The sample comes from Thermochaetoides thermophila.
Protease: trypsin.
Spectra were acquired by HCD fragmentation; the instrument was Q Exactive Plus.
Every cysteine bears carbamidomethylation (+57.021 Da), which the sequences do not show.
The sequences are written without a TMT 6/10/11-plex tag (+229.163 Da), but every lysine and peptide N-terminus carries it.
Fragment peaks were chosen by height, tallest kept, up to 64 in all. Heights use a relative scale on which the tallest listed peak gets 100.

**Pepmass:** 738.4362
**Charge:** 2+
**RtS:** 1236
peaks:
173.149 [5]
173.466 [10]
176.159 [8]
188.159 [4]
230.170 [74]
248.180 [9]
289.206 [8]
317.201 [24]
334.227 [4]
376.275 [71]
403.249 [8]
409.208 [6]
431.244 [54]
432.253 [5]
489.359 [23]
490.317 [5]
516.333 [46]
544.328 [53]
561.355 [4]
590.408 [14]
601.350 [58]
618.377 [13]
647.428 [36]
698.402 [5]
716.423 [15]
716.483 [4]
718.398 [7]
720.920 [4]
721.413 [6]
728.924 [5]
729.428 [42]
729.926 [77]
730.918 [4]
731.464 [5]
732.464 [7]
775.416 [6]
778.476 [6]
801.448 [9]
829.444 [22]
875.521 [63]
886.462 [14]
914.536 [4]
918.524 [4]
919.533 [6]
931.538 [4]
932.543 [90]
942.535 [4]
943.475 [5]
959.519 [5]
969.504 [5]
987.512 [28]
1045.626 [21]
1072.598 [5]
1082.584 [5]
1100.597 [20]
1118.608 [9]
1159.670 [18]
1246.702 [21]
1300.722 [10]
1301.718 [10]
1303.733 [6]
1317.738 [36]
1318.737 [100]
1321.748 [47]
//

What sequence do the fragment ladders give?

With a charge of 2+, the precursor at m/z 738.4362 amounts to 1474.858 Da as a neutral molecule.

y series (read from the C-terminus; start 19.018, water plus a proton):
y1 376.275: +357.257 = K(+229.16)
y2 489.359: +113.084 = L/I
y3 590.408: +101.049 = T
y4 647.428: +57.020 = G
y6 875.521: +228.093 = a gap (could be D + L/I, or E + V, or M + P, or N + N, in either order)
y7 932.543: +57.022 = G
y8 1045.626: +113.083 = L/I
y9 1159.670: +114.044 = N
Final y -> MH+: 316.20 = S with the terminal +229.16

b-ion series, N-terminus onward, starting at 1.007 (a proton):
b1 317.201: +316.194 = S with the terminal +229.16
b2 431.244: +114.043 = N
b3 544.328: +113.084 = L/I
b4 601.350: +57.022 = G
b5 698.402: +97.052 = P
b6 829.444: +131.042 = M
b7 886.462: +57.018 = G
b8 987.512: +101.050 = T
b9 1100.597: +113.085 = L/I
Mass difference, last b ion to MH+ minus H2O: 357.26 = K(+229.16)

The peptide SNLGPMGTIK is the match, with a theoretical mass of 1474.858 Da. The mass differences alone cannot distinguish L from I.

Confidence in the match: secure, 99%
Assignments:
intact tag	230.170
a1	289.206
b1	317.201
y1	376.275
a2	403.249
b2	431.244
y2	489.359
a3	516.333
b3	544.328
y3	590.408
b4	601.350
y4	647.428
b5	698.402
parent-18^2	729.428
parent-17^2	729.926
a6	801.448
b6	829.444
y6	875.521
b7	886.462
y7-18	914.536
y7	932.543
a8	959.519
b8-18	969.504
b8	987.512
y8	1045.626
a9	1072.598
b9-18	1082.584
b9	1100.597
y9	1159.670